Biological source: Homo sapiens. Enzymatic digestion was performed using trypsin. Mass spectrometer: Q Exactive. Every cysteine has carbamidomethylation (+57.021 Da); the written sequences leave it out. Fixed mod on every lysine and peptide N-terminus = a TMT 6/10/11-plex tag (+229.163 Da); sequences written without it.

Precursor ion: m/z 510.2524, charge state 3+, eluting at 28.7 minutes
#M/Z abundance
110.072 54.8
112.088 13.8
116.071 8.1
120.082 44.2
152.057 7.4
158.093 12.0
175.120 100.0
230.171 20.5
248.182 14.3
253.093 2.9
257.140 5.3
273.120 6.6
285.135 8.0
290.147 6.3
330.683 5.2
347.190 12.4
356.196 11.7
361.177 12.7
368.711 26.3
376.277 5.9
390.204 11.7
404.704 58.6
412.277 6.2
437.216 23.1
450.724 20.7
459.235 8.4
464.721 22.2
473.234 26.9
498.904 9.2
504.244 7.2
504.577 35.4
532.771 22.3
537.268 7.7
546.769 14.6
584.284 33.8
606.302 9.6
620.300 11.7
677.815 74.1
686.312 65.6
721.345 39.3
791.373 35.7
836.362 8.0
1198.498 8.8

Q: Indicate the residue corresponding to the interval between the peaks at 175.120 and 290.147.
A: The gap is 115.027, which matches aspartate (D), residue mass 115.027.

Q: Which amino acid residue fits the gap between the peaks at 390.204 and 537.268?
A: A difference of 147.064 is observed; it matches phenylalanine (F), residue mass 147.068.

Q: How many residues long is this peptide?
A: A total of 9 residues.

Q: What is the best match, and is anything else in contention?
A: CFRDHFFDR (99%)

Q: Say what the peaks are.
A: 110.07 -> imm H | 112.09 -> imm R-NH3 | 120.08 -> imm F | 158.09 -> y1-NH3 | 175.12 -> y1 | 230.17 -> whole tag | 253.09 -> DH internal | 257.14 -> HF-CO internal | 273.12 -> y2-NH3 | 285.14 -> HF internal | 290.15 -> y2 | 347.19 -> b3++ | 361.18 -> y5++ | 390.20 -> b1 | 404.70 -> b4++ | 437.22 -> y3 | 464.72 -> b5-NH3++ | 473.23 -> b5++ | 504.24 -> precursor-H2O+++ | 504.58 -> precursor-NH3+++ | 537.27 -> b2 | 546.77 -> b6++ | 584.28 -> y4 | 620.30 -> b7++ | 677.82 -> b8++ | 721.35 -> y5 | 791.37 -> b4-NH3

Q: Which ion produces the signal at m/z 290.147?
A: The ion y2 accounts for m/z 290.147: the last 2 residues (DR), charge 1+.